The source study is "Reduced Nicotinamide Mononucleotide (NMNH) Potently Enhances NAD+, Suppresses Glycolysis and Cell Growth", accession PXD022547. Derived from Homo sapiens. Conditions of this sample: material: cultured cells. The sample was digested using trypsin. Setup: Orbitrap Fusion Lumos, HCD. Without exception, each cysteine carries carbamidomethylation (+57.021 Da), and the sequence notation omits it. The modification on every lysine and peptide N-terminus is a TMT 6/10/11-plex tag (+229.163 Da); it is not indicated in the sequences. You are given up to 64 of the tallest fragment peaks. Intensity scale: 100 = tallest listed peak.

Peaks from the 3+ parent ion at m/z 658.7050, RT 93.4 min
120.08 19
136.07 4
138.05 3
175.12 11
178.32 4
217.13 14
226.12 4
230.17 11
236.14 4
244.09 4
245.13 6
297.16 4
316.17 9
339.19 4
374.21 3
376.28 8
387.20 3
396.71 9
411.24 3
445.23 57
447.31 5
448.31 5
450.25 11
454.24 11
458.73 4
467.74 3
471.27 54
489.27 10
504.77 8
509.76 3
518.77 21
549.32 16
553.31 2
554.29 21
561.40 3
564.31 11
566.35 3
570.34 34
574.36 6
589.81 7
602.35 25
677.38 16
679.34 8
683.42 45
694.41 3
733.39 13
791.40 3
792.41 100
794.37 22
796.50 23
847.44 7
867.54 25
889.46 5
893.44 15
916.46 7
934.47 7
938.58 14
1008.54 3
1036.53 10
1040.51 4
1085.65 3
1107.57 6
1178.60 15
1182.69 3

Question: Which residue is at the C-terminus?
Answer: Arginine [R].

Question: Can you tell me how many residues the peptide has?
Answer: Its length is 17 residues.

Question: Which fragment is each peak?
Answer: 175.12: y1 +R | 374.21: y4 +GAA | 471.27: y5 +P | 236.14: y5²⁺ | 570.34: y6 +V | 683.42: y7 +L | 796.50: y8 +L | 867.54: y9 +A | 938.58: y10 +A | 1085.65: y11 +F | 1182.69: y12 +P | 450.25: b2 +GY | 549.32: b3 +V | 677.38: b4 +Q | 792.41: b5 +D | 889.46: b6 +P | 1036.53: b7 +F | 1107.57: b8 +A | 1178.60: b9 +A | 454.24: y5-NH3 | 553.31: y6-NH3 | 1008.54: a7 | 217.13: int. PF-CO | 226.12: int. PGA | 244.09: int. QD | 245.13: int. PF | 297.16: int. PGAA | 316.17: int. PFA | 387.20: int. PFAA | 120.08: imm F | 136.07: imm Y | 230.17: whole tag

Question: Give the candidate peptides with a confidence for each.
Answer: GYVQDPFAALLVPGAAR (99%)

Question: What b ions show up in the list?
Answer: b2, b3, b4, b5, b6, b7, b8 and b9.

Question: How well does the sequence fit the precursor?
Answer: Since the calculated m/z is 658.7052, the error works out to -0.3 ppm.

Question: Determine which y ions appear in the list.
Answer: y1, y4, y5, y6, y7, y8, y9, y10, y11 and y12.